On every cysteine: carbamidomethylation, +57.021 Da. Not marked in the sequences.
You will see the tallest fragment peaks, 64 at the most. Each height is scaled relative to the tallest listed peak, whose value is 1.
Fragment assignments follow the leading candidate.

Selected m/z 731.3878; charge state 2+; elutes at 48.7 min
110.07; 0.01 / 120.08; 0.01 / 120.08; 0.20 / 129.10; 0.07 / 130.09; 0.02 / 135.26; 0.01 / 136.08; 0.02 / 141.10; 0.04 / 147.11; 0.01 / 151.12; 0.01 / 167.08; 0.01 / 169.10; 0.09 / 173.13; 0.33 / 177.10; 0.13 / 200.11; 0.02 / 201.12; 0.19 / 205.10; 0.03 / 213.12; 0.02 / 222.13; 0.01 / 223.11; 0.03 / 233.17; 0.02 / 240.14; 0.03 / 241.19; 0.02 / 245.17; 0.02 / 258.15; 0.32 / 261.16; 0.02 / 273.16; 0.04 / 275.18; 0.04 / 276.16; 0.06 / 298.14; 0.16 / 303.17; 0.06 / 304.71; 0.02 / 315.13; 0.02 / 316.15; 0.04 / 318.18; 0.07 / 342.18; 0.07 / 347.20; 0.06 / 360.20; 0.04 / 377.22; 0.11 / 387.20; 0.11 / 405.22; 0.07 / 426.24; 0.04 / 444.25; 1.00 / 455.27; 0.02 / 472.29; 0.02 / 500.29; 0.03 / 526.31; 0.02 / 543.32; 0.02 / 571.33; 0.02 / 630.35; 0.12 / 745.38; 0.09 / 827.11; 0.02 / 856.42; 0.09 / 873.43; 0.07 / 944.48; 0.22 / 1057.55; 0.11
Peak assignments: 147.11 -> y1, 276.16 -> y2, 347.20 -> y3, 444.25 -> y4, 543.32 -> y5, 630.35 -> y6, 745.38 -> y7, 873.43 -> y8, 944.48 -> y9, 1057.55 -> y10, 201.12 -> b2, 258.15 -> b3, 405.22 -> b4, 129.10 -> y1-H2O, 130.09 -> y1-NH3, 426.24 -> y4-H2O, 856.42 -> y8-NH3, 240.14 -> b3-H2O, 387.20 -> b4-H2O, 500.29 -> b5-H2O, 571.33 -> b6-H2O, 173.13 -> a2, 377.22 -> a4, 141.10 -> PA-CO internal, 169.10 -> PA internal, 177.10 -> GF-CO internal, 200.11 -> AQ internal, 205.10 -> GF internal, 233.17 -> FL-CO internal, 261.16 -> FL internal, 298.14 -> PAE internal, 315.13 -> AQD internal, 318.18 -> LGF internal, 120.08 -> imm. F
Assignment: SLGFLAQDSVPAEK
ID confidence: 99%
Mods: none
Theoretical neutral mass: 1460.7511 Da
Precursor mass error: +6.8 ppm
Intensity explained: 87%
Cleavages seen: 12 of 13
Measured neutral mass: 1460.761 Da
Order taken from the database: S1-L2

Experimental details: The analysed material came from Homo sapiens. Fragmentation technique: HCD.